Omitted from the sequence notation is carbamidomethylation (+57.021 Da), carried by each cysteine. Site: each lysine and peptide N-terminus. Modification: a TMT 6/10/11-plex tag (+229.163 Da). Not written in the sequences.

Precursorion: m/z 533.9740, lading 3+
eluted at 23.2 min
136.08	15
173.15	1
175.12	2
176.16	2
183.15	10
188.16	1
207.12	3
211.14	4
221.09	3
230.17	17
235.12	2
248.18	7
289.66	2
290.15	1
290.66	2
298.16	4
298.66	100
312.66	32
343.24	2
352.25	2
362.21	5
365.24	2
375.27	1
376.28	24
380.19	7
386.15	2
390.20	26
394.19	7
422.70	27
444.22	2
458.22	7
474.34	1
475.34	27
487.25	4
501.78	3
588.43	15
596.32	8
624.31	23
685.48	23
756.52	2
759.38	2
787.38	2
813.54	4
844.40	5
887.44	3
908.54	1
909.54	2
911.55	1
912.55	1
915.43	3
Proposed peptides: {"CPHYGAPLVK": 0.99}
Molecular formula: C68[13C]8H120N16[15N]2O17S | Neutral mass: 1598.900 Da
Ion assignments: 136.08 immonium Y, 183.15 int PL-CO, 207.12 int PH-CO, 211.14 int PL, 221.09 int YG, 230.17 intact tag, 235.12 int PH, 312.66 b3 2+, 343.24 y4 2+, 362.21 a1, 376.28 y1, 390.20 b1, 394.19 b4 2+, 422.70 b5 2+, 458.22 b6 2+, 475.34 y2, 487.25 b2, 588.43 y3, 596.32 a3, 624.31 b3, 685.48 y4, 756.52 y5, 759.38 a4, 787.38 b4, 813.54 y6, 844.40 b5, 887.44 a6, 915.43 b6

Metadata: The material is from Rattus norvegicus. The sample: material: whole brain. Digestion of the proteins employed trypsin. The fragmentation method was HCD, and the measurements were made on Orbitrap Fusion.